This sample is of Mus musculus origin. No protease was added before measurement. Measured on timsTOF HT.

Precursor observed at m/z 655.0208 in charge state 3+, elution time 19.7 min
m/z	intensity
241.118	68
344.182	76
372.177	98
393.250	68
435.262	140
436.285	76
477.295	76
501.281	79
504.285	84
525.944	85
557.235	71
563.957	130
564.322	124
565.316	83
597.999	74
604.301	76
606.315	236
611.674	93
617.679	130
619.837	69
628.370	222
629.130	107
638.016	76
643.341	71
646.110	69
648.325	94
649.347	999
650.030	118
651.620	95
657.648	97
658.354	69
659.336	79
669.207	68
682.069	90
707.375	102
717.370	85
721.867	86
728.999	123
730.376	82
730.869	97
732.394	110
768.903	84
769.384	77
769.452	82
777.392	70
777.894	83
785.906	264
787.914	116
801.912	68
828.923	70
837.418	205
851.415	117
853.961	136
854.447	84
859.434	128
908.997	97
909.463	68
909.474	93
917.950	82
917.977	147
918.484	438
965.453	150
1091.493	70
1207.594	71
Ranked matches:
* KEIEKKLEEEGEQFVK, confident, 99%
Modified residues: none | Formula: C87H143N21O30 | Calculated mass: 1962.0310 Da | Error: +4.9 ppm | Precursor neutral mass: 1962.041 Da | Stretches of unproven order: E2-E4, L7-E8, G11-E12, V15-K16
Ion assignments:
241.118	68	b2-NH3
344.182	76	?
372.177	98	internal EIE
393.250	68	y3
435.262	140	?
436.285	76	?
477.295	76	?
501.281	79	?
504.285	84	y4-NH3
525.944	85	?
557.235	71	?
563.957	130	?
564.322	124	b9^2
565.316	83	?
597.999	74	?
604.301	76	y10^2
606.315	236	?
611.674	93	?
617.679	130	?
619.837	69	b10-H2O^2
628.370	222	b5
629.130	107	?
638.016	76	?
643.341	71	?
646.110	69	?
648.325	94	?
649.347	999	p-NH3^3
650.030	118	?
651.620	95	?
657.648	97	?
658.354	69	?
659.336	79	y11-H2O^2
669.207	68	?
682.069	90	?
707.375	102	y6
717.370	85	?
721.867	86	b12^2
728.999	123	?
730.376	82	?
730.869	97	?
732.394	110	y12^2
768.903	84	?
769.384	77	?
769.452	82	?
777.392	70	b13-NH3^2
777.894	83	b13-NH3^2 isotope
785.906	264	b13^2
787.914	116	y13-H2O^2
801.912	68	?
828.923	70	?
837.418	205	?
851.415	117	?
853.961	136	?
854.447	84	?
859.434	128	b14^2
908.997	97	?
909.463	68	y15-NH3^2
909.474	93	?
917.950	82	?
917.977	147	y15^2
918.484	438	?
965.453	150	y8
1091.493	70	?
1207.594	71	y10